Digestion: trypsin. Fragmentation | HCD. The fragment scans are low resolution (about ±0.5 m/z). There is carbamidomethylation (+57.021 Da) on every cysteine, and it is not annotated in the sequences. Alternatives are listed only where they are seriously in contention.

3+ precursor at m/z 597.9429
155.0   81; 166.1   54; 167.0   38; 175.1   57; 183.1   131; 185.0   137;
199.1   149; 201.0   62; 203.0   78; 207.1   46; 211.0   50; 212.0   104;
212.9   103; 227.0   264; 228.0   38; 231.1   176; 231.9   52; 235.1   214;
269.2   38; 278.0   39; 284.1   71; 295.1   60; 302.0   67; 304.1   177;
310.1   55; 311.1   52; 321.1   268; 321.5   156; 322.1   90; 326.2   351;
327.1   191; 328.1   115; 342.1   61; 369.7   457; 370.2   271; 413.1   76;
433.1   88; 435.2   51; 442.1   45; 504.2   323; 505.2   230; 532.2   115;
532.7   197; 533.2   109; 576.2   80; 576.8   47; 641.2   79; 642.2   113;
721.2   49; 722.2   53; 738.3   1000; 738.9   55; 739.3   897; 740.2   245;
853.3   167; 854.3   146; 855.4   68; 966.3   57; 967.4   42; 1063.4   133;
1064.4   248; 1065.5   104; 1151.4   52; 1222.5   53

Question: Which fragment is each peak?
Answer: 175.1 y1+ +R, 304.1 y2+ +E, 433.1 y3+ +E, 504.2 y4+ +A, 641.2 y5+ +H, 321.1 y5++, 738.3 y6+ +P, 369.7 y6++, 853.3 y7+ +D, 966.3 y8+ +L, 1063.4 y9+ +P, 532.7 y9++, 212.0 b3+ +GGP, 442.1 b5+ +ET, 642.2 b7+ +EA, 1151.4 b12+, 721.2 y6-NH3+, 967.4 y8+ M+1

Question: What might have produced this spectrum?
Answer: {"GGPETEASPLDPHAEER": "firm, 98%"}

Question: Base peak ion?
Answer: m/z: 738.3 | Ion: y6+ | Description: the last 6 residues (PHAEER), charge 1+

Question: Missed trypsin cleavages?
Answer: None.

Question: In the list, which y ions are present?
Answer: y1, y2, y3, y4, y5, y6, y7, y8 and y9.